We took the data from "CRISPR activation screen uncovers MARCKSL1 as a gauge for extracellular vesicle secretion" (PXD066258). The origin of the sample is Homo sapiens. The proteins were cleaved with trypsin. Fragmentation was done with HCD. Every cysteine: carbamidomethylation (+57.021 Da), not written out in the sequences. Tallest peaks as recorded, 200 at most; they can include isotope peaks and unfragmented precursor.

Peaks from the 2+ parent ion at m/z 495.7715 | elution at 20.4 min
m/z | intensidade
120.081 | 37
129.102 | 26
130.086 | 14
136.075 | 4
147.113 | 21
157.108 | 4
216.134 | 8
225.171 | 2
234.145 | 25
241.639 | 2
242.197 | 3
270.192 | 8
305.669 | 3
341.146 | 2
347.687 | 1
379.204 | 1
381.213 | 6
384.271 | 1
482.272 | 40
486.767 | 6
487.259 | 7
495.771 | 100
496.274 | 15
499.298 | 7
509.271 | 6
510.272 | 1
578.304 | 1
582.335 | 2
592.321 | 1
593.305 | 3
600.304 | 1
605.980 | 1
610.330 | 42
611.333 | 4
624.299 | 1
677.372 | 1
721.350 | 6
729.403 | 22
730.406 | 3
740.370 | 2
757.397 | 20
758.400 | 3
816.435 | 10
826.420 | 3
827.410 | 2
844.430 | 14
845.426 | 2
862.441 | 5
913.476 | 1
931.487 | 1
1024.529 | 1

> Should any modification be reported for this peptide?
None to report.

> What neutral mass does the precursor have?
989.528 Da = 2 × (m/z − 1.00728).

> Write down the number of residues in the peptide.
8 residues long.

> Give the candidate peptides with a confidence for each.
RLPDQFSK [99%]

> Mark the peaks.
y1 = 147.113, y2 = 234.145, y3 = 381.213, y4 = 509.271, y5 = 624.299, y6 = 721.350, b2 = 270.192, b4 = 482.272, b4(2+) = 241.639, b5 = 610.330, b5(2+) = 305.669, b6 = 757.397, b6(2+) = 379.204, b7 = 844.430, y1-H2O = 129.102, y1-NH3 = 130.086, y2-H2O = 216.134, b5-H2O = 592.321, b5-NH3 = 593.305, b6-NH3 = 740.370, b7-H2O = 826.420, b7-NH3 = 827.410, a2 = 242.197, a5 = 582.335, a6 = 729.403, a7 = 816.435, prec-H2O(2+) = 486.767, prec-NH3(2+) = 487.259, prec(2+) = 495.771, int(PDQ) = 341.146, imm. F = 120.081, prec(2+) 13C = 496.274, y4 13C = 510.272, b5 13C = 611.333, a6 13C = 730.406, b6 13C = 758.400